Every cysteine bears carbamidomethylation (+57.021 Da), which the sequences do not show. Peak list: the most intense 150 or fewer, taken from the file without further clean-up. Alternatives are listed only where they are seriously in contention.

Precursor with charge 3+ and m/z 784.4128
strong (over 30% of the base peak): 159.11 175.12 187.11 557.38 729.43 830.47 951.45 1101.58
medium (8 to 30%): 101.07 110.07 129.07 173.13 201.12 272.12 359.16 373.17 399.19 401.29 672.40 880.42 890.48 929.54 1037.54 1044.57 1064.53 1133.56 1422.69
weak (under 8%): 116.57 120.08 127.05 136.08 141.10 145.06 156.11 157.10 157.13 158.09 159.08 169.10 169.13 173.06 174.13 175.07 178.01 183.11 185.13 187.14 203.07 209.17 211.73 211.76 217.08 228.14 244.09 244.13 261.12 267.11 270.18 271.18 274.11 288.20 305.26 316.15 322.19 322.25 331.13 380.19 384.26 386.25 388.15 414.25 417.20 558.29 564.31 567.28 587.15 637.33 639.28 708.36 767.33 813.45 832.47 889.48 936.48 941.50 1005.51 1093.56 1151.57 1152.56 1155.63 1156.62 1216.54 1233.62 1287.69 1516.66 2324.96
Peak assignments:
y1 175.12
y2 288.20
y3 401.29
y5 557.38
y6 672.40
y7 729.43
y8 830.47
y9 929.54
y10 1044.57
y11 1101.58
y13 1287.69
b2 129.07
b3 244.09
b4 331.13
b5 388.15
b8 767.33
b9 880.42
b10 951.45
b11 1064.53
b12 1151.57
b15 1422.69
y1-NH3 158.09
y2-NH3 271.18
y3-NH3 384.26
y8-NH3 813.45
b12-H2O 1133.56
b12-H2O++ 567.28
a2 101.07
int(SG-H2O) 127.05
int(SG) 145.06
int(VG) 157.10
int(LA-CO) 157.13
int(TG) 159.08
int(SV-CO) 159.11
int(SV-H2O) 169.10
int(GD) 173.06
int(LS-CO) 173.13
int(DS-CO) 175.07
int(LS-H2O) 183.11
int(LA) 185.13
int(SV) 187.11
int(LS) 201.12
int(DS) 203.07
int(SVG) 244.13
int(EH) 267.11
int(GVL) 270.18
int(VGD) 272.12
int(ADS) 274.11
int(DVT) 316.15
int(HLA) 322.19
int(SVGD) 359.16
int(DSGI) 373.17
int(IEH) 380.19
immonium H 110.07
int(LS-CO) isotope 174.13
Best match: GADSGIEHLALSVGDVTGDGVLIR - confident
PTMs: none | Elemental formula: C100H167N29O36 | Theoretical neutral mass: 2350.2129 Da | Mass error: +1.6 ppm | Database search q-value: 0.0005 | Organism: Cupriavidus necator | Measured neutral mass: 2350.217 Da

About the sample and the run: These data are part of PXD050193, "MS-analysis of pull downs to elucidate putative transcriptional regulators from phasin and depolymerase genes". Derived from Cupriavidus necator H16. Conditions of this sample: strain: Re2058/pCB113 (derived from H16); material: promoter pull-down eluate from crude protein extract; medium: mineral salts medium with canola oil and urea; treatment: promoter DNA pull-down. Proteolysis was carried out with trypsin. Source instrument: Q Exactive HF. Multiply charged fragments may be listed at their singly charged m/z, since the data were charge-deconvoluted.